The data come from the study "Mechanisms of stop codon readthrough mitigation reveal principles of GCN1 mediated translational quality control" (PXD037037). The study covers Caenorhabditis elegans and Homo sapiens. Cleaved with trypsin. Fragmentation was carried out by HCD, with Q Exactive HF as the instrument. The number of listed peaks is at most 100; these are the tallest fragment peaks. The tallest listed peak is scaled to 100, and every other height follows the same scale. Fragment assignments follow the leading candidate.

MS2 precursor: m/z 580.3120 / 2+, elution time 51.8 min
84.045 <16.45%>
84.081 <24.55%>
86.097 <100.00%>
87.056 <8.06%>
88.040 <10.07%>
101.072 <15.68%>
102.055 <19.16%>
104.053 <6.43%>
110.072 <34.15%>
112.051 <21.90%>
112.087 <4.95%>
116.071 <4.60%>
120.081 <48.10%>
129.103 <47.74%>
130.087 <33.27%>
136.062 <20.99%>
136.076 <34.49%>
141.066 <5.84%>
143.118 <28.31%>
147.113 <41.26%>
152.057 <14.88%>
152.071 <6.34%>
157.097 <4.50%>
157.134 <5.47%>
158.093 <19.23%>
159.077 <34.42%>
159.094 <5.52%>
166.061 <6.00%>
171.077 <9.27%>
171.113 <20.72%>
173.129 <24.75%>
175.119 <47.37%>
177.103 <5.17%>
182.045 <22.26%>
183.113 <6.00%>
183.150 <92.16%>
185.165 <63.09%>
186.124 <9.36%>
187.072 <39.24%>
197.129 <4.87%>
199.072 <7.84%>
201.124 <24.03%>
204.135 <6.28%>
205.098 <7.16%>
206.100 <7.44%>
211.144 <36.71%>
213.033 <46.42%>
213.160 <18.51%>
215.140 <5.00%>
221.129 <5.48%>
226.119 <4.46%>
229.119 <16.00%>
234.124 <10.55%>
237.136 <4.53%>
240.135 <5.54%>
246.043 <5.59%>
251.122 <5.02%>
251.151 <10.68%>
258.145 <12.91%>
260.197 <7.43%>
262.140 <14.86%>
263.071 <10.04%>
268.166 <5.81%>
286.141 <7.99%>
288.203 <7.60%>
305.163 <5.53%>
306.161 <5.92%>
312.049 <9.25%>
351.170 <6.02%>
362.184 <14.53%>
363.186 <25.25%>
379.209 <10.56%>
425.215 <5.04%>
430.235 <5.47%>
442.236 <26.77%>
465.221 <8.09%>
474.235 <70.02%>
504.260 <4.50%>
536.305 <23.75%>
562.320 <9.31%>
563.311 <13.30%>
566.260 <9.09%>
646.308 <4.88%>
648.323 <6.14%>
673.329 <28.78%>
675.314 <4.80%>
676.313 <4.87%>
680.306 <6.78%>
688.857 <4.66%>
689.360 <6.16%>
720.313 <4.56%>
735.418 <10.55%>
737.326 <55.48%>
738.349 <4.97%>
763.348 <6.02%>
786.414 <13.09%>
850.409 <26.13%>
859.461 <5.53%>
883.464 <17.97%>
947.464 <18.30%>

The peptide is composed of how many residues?
11 residues long.

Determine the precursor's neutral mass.
It comes to 1158.609 Da, via (m/z − 1.00728) × 2.

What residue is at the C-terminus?
That is lysine (K).

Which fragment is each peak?
147.113 y1 +K; 204.135 y2 +G; 351.170 y3 +M(ox); 566.260 y5 +TN; 680.306 y6 +N; 737.326 y7 +G; 850.409 y8 +L; 947.464 y9 +P; 474.235 y9²⁺; 213.160 b2 +VL; 129.103 y1-H2O; 130.087 y1-NH3; 186.124 y2-H2O; 673.329 y7-CH4SO; 786.414 y8-CH4SO; 883.464 y9-CH4SO; 442.236 y9-CH4SO²⁺; 185.165 a2; 268.166 internal PLG; 84.081 immonium K-NH3; 86.097 immonium L/I; 87.056 immonium N; 104.053 immonium M

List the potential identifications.
VLPLGNTNM(ox)GK 0.99

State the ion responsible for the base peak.
The signal at m/z 86.097 corresponds to immonium L/I, namely the immonium ion of leucine or isoleucine.

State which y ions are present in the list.
y1, y2, y3, y5, y6, y7, y8 and y9.